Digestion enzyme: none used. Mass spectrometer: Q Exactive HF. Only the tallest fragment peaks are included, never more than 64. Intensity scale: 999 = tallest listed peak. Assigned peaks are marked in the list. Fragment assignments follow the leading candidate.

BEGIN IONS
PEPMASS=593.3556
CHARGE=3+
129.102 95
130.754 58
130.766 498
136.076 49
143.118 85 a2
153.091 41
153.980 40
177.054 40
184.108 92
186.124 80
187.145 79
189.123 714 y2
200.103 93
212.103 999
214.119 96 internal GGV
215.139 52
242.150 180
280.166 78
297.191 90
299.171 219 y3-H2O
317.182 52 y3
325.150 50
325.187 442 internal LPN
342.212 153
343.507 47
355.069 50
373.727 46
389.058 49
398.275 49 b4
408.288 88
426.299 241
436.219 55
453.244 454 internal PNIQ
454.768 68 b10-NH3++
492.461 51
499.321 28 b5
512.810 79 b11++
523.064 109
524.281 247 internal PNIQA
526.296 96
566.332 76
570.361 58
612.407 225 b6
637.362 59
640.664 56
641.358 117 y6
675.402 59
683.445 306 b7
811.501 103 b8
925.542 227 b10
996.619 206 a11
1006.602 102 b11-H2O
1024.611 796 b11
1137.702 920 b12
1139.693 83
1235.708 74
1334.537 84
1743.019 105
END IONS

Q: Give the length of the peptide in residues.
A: Residue count: 18.

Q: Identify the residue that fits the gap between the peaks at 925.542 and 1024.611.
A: Gap: 99.069 | Match: valine (V) | Residue mass: 99.068

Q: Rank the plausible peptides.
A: LGKVTIAQGGVLPNIQAV
Match probability: 0.99

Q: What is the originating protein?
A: Histone H2A type 1-D (H2AC7, P20671), residues 98 to 115 (other genes whose proteins hold it: 6).

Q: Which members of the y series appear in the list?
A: y2, y3 and y6.

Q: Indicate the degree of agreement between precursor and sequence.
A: A theoretical m/z of 593.3560 puts the error at -0.7 ppm.

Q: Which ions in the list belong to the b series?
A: b4, b5, b6, b7, b8, b10, b11 and b12.